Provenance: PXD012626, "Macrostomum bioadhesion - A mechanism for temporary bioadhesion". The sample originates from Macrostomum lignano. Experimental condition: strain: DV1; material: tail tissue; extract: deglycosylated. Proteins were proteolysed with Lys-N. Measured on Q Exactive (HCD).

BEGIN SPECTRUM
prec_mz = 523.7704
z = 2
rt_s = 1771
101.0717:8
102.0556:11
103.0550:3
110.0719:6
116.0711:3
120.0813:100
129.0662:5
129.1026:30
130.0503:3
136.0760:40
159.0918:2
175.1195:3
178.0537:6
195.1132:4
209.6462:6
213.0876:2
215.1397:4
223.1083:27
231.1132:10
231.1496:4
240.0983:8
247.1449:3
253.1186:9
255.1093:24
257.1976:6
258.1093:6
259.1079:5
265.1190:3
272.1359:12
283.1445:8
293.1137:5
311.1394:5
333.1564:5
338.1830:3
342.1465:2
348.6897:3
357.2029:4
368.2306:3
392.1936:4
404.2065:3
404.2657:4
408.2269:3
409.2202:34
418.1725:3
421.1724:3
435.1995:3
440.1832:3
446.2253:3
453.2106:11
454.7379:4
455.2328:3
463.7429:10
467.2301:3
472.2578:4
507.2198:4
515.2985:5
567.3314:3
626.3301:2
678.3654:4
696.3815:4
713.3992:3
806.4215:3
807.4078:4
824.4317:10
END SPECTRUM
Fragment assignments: y2+ +FG 223.1083, b2+ +KK 257.1976, b3+ +F 404.2657, b4+ +Y 567.3314, b5++ +E 348.6897, b6+ +Q 824.4317, y3-H2O+ 333.1564, b5-H2O+ 678.3654, b6-H2O+ 806.4215, b6-NH3+ 807.4078, b6-NH3++ 404.2065, YEQ internal 421.1724, FYE internal 440.1832, Q immonium 101.0717, E immonium 102.0556, F immonium 120.0813, Y immonium 136.0760
Peptide call: KKFYEQFG
How sure: 99%
Monoisotopic mass: 1045.5233 Da | Precursor error: +2.8 ppm | Share of listed intensity explained: 45% | Bond coverage: 5 of 7 | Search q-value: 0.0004 | Observed mass: 1045.526 Da